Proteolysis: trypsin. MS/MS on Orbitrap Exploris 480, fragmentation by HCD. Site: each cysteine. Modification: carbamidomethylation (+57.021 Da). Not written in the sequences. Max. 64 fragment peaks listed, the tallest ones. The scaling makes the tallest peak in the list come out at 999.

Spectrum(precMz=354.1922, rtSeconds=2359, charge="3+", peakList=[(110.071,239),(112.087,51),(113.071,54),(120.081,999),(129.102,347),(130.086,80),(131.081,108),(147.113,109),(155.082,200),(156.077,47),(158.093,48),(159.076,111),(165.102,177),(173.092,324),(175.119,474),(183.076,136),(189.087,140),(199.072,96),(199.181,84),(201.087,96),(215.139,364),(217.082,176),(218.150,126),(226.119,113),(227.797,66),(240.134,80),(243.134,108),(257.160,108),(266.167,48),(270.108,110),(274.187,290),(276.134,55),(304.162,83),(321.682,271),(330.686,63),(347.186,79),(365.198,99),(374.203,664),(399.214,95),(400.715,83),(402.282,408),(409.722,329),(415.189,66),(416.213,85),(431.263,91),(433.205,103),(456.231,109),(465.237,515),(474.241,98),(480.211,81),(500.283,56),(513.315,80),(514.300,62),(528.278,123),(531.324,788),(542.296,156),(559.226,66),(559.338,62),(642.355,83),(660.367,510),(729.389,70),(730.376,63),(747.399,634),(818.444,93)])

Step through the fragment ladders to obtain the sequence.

The precursor, m/z 354.1922 with charge state 3+, has neutral mass 1059.555 Da.

With water plus a proton (19.018) as the starting point, the y ladder from the C-terminus reads:
y1 175.119: +156.101 = R
y2 274.187: +99.068 = V
y3 402.282: +128.095 = K
y4 531.324: +129.042 = E
y5 660.367: +129.043 = E
y6 747.399: +87.032 = S
Spacing between the final y ion and MH+: 313.16 = a gap, left open

Partial sequence: <313.16>SEEKVR.

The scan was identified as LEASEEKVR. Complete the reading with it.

Gap 313.16 -> LEA (313.164)
Total: 1059.556 Da calculated, 1059.555 Da from the precursor.

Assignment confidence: 99%
Matched peaks: R-NH3 immonium 112.087 | int. AS-CO 131.081 | y1-NH3+ 158.093 | int. AS 159.076 | int. EA-CO 173.092 | y1+ 175.119 | int. EA-H2O 183.076 | int. SE-CO 189.087 | int. SE-H2O 199.072 | int. EA 201.087 | a2+ 215.139 | int. SE 217.082 | b2+ 243.134 | y2-NH3+ 257.160 | y4++ 266.167 | y2+ 274.187 | y5-H2O++ 321.682 | y5++ 330.686 | y6-H2O++ 365.198 | y6++ 374.203 | y7-H2O++ 400.715 | y3+ 402.282 | y7++ 409.722 | y8-H2O++ 465.237 | y8++ 474.241 | y4-H2O+ 513.315 | y4-NH3+ 514.300 | y4+ 531.324 | y5-H2O+ 642.355 | y5+ 660.367 | y6-H2O+ 729.389 | y6-NH3+ 730.376 | y6+ 747.399